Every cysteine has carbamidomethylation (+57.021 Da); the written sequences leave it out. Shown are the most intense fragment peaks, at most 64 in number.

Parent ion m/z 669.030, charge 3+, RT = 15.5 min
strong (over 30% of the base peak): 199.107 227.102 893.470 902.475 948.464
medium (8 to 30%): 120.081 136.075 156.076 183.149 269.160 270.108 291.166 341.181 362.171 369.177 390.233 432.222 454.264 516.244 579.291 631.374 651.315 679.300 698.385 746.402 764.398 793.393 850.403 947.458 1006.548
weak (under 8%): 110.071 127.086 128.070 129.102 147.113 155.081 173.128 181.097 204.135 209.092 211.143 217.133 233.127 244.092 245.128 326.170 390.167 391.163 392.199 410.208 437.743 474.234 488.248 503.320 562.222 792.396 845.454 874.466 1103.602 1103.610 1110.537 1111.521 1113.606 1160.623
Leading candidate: KPEVPFFGPLFDGAIVSGK, firm
Formula: C97H145N21O25 | Cleavages seen: 13 of 18 | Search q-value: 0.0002 | Precursor neutral mass: 2004.068 Da
Fragment matches: {"120.08": "imm. F", "129.10": "y1-H2O", "147.11": "y1", "204.14": "y2", "244.09": "int DGA", "291.17": "y3", "326.17": "int PEV", "341.18": "b6-NH3++", "390.23": "y4", "391.16": "int FDGA", "392.20": "int PFF", "454.26": "b4", "503.32": "y5", "631.37": "y7", "698.39": "b6", "746.40": "y8", "845.45": "b7", "893.47": "y9", "902.48": "b8", "1006.55": "y10", "1103.61": "y11", "1160.62": "y12"}

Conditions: Sample details: material: cells. The protease used was trypsin. MS/MS acquired on Orbitrap Fusion Lumos.